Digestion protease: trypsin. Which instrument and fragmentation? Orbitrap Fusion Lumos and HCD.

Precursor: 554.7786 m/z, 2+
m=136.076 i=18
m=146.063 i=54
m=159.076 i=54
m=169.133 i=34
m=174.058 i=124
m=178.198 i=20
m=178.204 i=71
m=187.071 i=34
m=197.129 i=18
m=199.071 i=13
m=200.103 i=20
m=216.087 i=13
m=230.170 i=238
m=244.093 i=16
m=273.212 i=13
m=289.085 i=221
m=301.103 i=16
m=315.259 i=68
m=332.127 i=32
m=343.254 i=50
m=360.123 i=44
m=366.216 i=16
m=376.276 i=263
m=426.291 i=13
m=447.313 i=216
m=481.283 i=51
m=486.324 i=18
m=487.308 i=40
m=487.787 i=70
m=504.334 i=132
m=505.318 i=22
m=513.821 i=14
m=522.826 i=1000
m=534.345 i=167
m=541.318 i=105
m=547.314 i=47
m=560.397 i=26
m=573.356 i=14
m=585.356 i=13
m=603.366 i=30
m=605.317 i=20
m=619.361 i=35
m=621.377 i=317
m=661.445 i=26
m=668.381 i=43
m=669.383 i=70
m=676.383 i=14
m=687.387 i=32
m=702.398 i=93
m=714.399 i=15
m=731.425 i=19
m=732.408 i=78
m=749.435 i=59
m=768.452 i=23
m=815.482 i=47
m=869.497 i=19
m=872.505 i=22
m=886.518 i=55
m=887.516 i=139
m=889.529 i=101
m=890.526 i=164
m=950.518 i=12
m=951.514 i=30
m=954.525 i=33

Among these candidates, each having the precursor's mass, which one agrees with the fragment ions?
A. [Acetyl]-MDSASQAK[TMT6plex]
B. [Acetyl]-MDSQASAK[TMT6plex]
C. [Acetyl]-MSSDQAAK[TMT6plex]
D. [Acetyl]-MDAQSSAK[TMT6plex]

D; [Acetyl]-MDAQSSAK[TMT6plex]. b and y ion matches: 4 for A, 5 for B, 3 for C and 8 for D.

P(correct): 99%
Labelled peaks: [(376.28, "y1"), (447.31, "y2"), (534.35, "y3"), (621.38, "y4"), (749.44, "y5"), (174.06, "b1"), (289.09, "b2"), (360.12, "b3"), (603.37, "y4-H2O"), (731.43, "y5-H2O"), (732.41, "y5-NH3"), (366.22, "y5-H2O²⁺"), (146.06, "a1"), (332.13, "a3"), (230.17, "cleaved tag")]